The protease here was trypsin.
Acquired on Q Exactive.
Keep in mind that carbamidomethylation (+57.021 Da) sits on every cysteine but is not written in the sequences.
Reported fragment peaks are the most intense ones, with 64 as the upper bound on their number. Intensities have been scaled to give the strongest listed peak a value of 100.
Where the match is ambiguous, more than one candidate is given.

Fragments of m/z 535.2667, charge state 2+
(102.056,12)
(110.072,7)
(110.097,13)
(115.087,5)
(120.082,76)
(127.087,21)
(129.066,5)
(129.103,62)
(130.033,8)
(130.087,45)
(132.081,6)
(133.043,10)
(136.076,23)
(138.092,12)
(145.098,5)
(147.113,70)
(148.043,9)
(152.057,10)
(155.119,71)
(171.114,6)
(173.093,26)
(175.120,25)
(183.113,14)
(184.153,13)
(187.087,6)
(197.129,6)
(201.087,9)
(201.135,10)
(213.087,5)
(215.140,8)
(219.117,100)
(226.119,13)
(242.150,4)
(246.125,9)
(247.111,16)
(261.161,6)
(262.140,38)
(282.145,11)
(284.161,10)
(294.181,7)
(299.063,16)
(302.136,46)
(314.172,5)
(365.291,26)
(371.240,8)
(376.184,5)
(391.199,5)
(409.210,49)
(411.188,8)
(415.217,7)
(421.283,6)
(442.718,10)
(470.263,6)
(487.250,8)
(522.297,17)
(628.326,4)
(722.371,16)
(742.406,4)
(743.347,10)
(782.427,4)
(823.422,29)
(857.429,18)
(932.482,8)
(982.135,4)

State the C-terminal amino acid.
Lysine, K.

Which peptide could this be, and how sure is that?
M[Oxidation]VTAEIFDK, probability 0.99

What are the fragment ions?
102.056 is immonium E | 120.082 is immonium F | 129.103 is y1-H2O | 130.087 is y1-NH3 | 145.098 is int(TA-CO) | 147.113 is y1 | 173.093 is int(TA) | 183.113 is b2-CH4SO | 201.087 is int(AE) | 219.117 is a2 | 247.111 is b2 | 261.161 is int(IF) | 262.140 is y2 | 284.161 is b3-CH4SO | 302.136 is int(TAE) | 314.172 is int(AEI) | 391.199 is y3-H2O | 409.210 is y3 | 415.217 is int(TAEI) | 522.297 is y4 | 722.371 is y6 | 823.422 is y7

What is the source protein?
C4-type zinc ribbon domain-containing protein (HMPREF9195_02183, A0AA87NQI1, Treponema medium), residues 1 to 9.

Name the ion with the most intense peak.
m/z: 219.117 | Ion: a2 | Description: the first 2 residues (MV), charge 1+, minus CO

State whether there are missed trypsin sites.
No.

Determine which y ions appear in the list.
y1, y2, y3, y4, y6 and y7.